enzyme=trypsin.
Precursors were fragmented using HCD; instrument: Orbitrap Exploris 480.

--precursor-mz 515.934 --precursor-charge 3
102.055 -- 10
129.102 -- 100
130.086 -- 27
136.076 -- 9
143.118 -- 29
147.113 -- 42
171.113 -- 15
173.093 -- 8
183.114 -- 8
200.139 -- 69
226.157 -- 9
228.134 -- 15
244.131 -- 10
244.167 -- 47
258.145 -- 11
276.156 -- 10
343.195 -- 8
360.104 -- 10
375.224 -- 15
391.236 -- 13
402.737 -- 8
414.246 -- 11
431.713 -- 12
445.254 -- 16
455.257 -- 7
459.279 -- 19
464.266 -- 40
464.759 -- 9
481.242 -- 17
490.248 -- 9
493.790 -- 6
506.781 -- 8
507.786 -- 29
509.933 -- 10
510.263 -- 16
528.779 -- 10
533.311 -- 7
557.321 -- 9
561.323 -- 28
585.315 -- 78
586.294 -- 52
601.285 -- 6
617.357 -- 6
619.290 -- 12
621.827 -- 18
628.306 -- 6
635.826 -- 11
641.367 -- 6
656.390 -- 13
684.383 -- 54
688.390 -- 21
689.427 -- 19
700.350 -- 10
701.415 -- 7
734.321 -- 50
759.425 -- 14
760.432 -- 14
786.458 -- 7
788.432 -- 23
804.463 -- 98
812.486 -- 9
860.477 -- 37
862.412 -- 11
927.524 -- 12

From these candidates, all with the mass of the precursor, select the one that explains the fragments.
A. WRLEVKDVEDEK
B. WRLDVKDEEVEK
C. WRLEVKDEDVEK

C, which is WRLEVKDEDVEK.

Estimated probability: 99%
Peak identities: 147.113 is y_1+; 276.156 is y_2+; 375.224 is y_3+; 490.248 is y_4+; 619.290 is y_5+; 734.321 is y_6+; 862.412 is y_7+; 431.713 is y_7++; 481.242 is y_8++; 585.315 is b_4+; 684.383 is b_5+; 812.486 is b_6+; 528.779 is b_8++; 586.294 is b_9++; 635.826 is b_10++; 700.350 is b_11++; 129.102 is y_1-H2O+; 130.086 is y_1-NH3+; 258.145 is y_2-H2O+; 601.285 is y_5-H2O+; 455.257 is b_7-H2O++; 557.321 is a_4+; 656.390 is a_5+; 509.933 is p-H2O+++; 510.263 is p-NH3+++; 360.104 is internal DED; 102.055 is imm. E